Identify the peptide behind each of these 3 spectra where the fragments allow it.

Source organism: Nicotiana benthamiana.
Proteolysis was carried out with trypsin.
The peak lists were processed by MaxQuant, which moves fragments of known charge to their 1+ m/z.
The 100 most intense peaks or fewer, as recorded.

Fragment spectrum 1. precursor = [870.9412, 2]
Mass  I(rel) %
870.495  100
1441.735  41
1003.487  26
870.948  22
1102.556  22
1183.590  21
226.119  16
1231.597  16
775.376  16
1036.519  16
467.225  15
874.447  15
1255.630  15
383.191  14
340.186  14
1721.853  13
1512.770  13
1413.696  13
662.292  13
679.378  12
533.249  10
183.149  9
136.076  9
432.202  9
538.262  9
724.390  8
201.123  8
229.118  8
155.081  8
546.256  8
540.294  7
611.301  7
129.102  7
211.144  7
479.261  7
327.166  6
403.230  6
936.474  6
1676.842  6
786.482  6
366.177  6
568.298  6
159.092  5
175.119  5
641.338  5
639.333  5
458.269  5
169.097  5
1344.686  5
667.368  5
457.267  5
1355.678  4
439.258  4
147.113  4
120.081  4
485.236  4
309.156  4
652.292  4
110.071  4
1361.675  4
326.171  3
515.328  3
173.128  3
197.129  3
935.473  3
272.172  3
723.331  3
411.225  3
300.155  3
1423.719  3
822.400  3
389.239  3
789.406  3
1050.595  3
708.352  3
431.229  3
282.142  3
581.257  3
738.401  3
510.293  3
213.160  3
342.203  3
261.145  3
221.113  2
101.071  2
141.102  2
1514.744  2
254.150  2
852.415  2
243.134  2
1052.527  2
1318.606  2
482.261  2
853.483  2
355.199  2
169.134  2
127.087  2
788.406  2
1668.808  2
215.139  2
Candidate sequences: {"EVAPLEVEVVE[+14.0157]TPC[+57.0215]R": "30%"}
Matched peaks: 175.119 -> y1, 201.123 -> a2, 229.118 -> b2, 282.142 -> b3-H2O, 300.155 -> b3, 340.186 -> internal PLE, 342.203 -> internal LEV, 411.225 -> internal APLE, 432.202 -> y3, 510.293 -> b5, 533.249 -> y4, 568.298 -> internal PLEVE, 639.333 -> b6, 667.368 -> internal PLEVEV, 738.401 -> b7, 775.376 -> y6, 870.948 -> p^2, 874.447 -> y7, 1003.487 -> y8, 1102.556 -> y9, 1231.597 -> y10, 1344.686 -> y11, 1423.719 -> y12-H2O, 1441.735 -> y12, 1512.770 -> y13

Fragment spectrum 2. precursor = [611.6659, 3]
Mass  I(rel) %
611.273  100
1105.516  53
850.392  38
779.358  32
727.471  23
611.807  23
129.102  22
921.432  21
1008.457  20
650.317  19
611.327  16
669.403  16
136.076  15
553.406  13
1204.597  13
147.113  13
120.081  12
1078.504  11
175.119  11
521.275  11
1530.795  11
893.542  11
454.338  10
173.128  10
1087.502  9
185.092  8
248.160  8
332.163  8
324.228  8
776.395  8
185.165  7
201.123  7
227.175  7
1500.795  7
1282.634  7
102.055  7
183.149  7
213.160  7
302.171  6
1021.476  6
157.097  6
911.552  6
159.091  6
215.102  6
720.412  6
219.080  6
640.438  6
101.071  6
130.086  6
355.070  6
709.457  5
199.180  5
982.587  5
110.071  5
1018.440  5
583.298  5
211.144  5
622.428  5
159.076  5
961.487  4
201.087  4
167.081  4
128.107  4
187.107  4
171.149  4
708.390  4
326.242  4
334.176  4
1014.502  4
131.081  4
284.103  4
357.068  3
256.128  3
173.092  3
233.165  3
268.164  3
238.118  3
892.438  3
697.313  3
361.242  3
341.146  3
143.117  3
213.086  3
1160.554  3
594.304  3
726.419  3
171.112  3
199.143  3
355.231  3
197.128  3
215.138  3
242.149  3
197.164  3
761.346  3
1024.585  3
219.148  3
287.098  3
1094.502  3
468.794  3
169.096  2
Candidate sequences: {"KVLLVSSPSAAEEC[+57.0215]LTK as its M+1 isotope": "99%"}
Matched peaks: 102.055 -> imm. E, 129.102 -> y1-H2O, 130.086 -> y1-NH3, 131.081 -> internal SA-CO, 147.113 -> y1, 157.097 -> internal SP-CO, 159.076 -> internal SA, 167.081 -> internal SP-H2O, 169.096 -> internal VS-H2O, 173.092 -> internal AE-CO, 185.092 -> internal SP, 185.165 -> internal VL-CO, 187.107 -> internal VS, 197.128 -> internal LT-H2O, 199.180 -> internal LL-CO, 201.087 -> internal AE, 211.144 -> b2-NH3, 213.160 -> internal VL, 215.138 -> internal LT, 227.175 -> internal LL, 238.118 -> internal PSA-H2O, 248.160 -> y2, 256.128 -> internal PSA, 324.228 -> b3-NH3, 326.242 -> internal VLL, 355.231 -> b7-H2O^2, 361.242 -> y3, 454.338 -> b4, 521.275 -> y4, 553.406 -> b5, 622.428 -> b6-H2O, 640.438 -> b6, 650.317 -> y5, 709.457 -> b7-H2O, 727.471 -> b7, 761.346 -> y6-H2O, 779.358 -> y6, 850.392 -> y7, 893.542 -> b9-H2O, 911.552 -> b9, 921.432 -> y8, 982.587 -> b10, 1008.457 -> y9, 1087.502 -> y10-H2O, 1105.516 -> y10

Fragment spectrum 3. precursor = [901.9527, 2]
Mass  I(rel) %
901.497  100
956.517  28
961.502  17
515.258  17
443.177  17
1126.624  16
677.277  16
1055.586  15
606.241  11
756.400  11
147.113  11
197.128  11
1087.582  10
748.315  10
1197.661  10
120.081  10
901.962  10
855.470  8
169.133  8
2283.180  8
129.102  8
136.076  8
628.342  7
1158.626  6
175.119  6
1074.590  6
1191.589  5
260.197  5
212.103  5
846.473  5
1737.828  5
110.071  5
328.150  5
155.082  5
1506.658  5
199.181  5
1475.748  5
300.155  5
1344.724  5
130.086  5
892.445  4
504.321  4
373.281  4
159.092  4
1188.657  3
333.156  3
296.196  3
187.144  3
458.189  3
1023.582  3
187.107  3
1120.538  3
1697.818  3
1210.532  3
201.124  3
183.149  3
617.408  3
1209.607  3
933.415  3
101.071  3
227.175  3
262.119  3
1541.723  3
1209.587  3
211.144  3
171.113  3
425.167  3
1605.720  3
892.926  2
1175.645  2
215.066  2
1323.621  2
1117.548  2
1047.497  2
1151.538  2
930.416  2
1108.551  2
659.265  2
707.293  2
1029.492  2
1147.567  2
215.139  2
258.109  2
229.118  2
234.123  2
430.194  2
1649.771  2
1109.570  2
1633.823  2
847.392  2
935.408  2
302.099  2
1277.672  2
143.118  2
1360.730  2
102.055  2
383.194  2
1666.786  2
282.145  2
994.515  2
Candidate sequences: {"[+42.0106]-DGIDYAAVTVQLPGGER": "80%"}
Matched peaks: 101.071 -> imm. Q, 102.055 -> imm. E, 136.076 -> imm. Y, 143.118 -> internal GI-CO, 155.082 -> internal PG, 171.113 -> internal GI, 175.119 -> y1, 183.149 -> internal LP-CO, 201.124 -> internal VT, 211.144 -> internal LP, 212.103 -> internal PGG, 215.066 -> b2, 229.118 -> internal ID, 300.155 -> a3, 328.150 -> b3, 425.167 -> b4-H2O, 443.177 -> b4, 515.258 -> y5, 606.241 -> b5, 628.342 -> y6, 659.265 -> b6-H2O, 677.277 -> b6, 748.315 -> b7, 756.400 -> y7, 847.392 -> b8, 855.470 -> y8, 930.416 -> b9-H2O, 956.517 -> y9, 1029.492 -> b10-H2O, 1047.497 -> b10, 1055.586 -> y10, 1126.624 -> y11, 1197.661 -> y12, 1360.730 -> y13, 1475.748 -> y14